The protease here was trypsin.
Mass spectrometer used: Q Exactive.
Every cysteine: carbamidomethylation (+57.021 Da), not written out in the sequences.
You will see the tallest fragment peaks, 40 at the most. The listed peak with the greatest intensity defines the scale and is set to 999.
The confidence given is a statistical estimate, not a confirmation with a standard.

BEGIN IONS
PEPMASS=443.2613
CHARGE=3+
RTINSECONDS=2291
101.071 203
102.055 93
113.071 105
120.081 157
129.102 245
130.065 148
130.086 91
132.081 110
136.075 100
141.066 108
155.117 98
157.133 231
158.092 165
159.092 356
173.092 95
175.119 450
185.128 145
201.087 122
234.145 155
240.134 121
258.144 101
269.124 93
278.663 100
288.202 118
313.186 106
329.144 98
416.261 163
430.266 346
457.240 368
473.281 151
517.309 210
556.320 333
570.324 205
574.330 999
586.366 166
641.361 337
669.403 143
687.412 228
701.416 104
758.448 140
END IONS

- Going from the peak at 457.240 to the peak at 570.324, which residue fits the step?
  Observed difference: 113.084. Matching residue: leucine or isoleucine (L/I). Residue mass: 113.084.

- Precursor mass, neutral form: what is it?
  It is 1326.762 Da, since (m/z − 1.00728) × 3 gives that value.

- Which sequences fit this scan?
  KEQALALGTQLR
Reliability: very strong, 99%
Alternative assignments: none close

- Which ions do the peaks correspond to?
  y5 574.330
y1 175.119
b4 457.240
b6 641.361
y5-H2O 556.320
int. AL-CO 157.133
y6 687.412
y4 517.309
b5 570.324
immonium Q 101.071
y1-NH3 158.092
y3 416.261
int. AL 185.128
y6-H2O 669.403
y7 758.448
b2-H2O 240.134
y2 288.202
int. QAL 313.186
b2 258.144
y5-H2O^2 278.663
int. EQA 329.144
immonium E 102.055

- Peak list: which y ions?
  y1, y2, y3, y4, y5, y6 and y7.

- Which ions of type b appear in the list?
  b2, b4, b5 and b6.

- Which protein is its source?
  Photosystem I reaction center subunit II (psaD, P23076, Synechococcus sp.), residues 63 to 74 (not unique: other genes encoding it, 1).

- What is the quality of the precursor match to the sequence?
  The computed m/z is 443.2613; the error is therefore +0.1 ppm.